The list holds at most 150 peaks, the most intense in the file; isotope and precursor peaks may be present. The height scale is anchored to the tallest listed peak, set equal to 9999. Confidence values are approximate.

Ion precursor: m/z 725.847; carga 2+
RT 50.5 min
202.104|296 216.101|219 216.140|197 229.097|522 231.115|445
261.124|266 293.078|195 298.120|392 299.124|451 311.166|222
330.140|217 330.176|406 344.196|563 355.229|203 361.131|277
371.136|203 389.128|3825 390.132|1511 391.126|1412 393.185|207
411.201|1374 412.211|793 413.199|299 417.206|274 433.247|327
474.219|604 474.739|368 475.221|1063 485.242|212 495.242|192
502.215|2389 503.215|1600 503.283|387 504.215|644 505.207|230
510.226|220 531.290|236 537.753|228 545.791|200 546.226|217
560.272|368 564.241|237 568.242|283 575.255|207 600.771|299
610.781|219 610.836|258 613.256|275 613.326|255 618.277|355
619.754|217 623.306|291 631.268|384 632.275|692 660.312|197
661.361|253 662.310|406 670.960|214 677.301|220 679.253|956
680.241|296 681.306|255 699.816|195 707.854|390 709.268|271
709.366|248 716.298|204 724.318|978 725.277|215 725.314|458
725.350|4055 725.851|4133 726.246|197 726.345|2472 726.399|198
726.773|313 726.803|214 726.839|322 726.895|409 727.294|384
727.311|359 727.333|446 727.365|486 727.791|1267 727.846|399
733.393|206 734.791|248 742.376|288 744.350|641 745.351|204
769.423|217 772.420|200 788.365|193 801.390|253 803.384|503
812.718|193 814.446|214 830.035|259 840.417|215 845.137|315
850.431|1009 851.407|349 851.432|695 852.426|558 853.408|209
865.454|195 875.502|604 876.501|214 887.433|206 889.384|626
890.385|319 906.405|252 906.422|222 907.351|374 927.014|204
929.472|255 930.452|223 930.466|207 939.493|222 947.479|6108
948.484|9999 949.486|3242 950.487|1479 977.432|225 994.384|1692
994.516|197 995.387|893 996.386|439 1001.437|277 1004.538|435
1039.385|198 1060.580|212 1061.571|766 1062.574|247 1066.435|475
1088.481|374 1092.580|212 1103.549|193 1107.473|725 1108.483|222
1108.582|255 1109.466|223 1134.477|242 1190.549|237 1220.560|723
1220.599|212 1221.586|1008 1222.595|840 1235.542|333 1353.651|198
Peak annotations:
mz,ion
679.253,y6
907.351,y8 +DI
994.384,y9 +S
1107.473,y10 +I
1220.560,y11 +L
610.781,y11^2+
231.115,b2 +VM
344.196,b3 +L
772.420,b7
995.387,y9 13C
996.386,y9 13C2
1108.483,y10 13C
Likeliest peptide: VMLISDIDGDGC(cam)R
Reliability: 90%
Elemental formula: C58H99N17O22S2 | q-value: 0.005 | Source protein: KICSTOR complex protein ITFG2 (ITFG2, Q969R8) | Taxon: Homo sapiens | Neutral mass: 1449.679 Da | Residues whose order the peaks leave open: V1-M2, D6-I7, D8-R13

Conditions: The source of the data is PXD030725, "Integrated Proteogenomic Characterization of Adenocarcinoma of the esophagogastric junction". The sample analysed here came from Homo sapiens. Experimental condition: material: esophagogastric junction tissue. The proteins were cleaved with trypsin. What were the spectra measured on? autoflex.